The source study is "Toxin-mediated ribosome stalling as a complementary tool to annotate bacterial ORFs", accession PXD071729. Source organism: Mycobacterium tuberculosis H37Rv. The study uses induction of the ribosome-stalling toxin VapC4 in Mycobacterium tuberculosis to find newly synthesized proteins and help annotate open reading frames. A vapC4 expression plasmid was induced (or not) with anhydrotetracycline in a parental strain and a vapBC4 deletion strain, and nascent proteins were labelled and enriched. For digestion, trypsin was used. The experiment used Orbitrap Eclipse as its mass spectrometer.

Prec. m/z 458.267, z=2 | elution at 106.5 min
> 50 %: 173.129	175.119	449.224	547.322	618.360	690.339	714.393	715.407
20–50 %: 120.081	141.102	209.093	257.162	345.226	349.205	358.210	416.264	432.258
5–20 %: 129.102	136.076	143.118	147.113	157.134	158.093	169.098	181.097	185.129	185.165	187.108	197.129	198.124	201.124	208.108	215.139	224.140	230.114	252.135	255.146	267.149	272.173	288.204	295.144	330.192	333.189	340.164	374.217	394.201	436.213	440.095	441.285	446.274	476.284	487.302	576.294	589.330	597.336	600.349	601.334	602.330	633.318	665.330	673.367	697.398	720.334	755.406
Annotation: y1 +R 175.119 | y2 +I 288.204 | y4 +AS 446.274 | y5 +T 547.322 | y6 +A 618.360 | y7 +P 715.407 | y7^2 358.210 | b2 +SI 201.124 | y1-NH3 158.093 | y6-H2O 600.349 | y6-NH3 601.334 | y7-H2O 697.398 | y7-H2O^2 349.205 | a2 173.129
Shortlist:
1. SIPATASIR (confidence 99%)
Modifications: none; Chemical formula: C39H70N12O13; Explained intensity: 40%; Bonds covered: 6 of 8; Protein: Delta(24)-sterol reductase (Rv3719, O69686); Species: Mycobacterium tuberculosis; Precursor neutral mass: 914.519 Da; Order not shown by the fragments: S1-I2, A6-S7